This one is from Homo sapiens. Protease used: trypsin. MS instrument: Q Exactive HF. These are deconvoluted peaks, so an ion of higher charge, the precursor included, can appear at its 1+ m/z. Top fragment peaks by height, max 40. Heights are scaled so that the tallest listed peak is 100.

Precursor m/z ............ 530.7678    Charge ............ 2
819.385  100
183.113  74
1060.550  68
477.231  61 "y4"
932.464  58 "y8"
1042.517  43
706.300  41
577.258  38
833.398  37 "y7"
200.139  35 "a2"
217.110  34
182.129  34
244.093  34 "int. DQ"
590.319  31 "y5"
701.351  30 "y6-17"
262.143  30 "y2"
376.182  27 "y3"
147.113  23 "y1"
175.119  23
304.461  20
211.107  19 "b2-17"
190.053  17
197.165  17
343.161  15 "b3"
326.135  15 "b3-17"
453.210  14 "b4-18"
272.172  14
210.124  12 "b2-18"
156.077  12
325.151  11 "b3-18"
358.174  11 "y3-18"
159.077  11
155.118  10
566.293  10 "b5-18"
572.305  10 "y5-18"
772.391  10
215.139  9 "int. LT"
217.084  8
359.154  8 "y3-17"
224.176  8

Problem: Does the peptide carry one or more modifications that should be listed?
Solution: No, none.

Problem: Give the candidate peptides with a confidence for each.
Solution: QVDQLTNDK (0.99)

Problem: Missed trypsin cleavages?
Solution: Zero missed sites.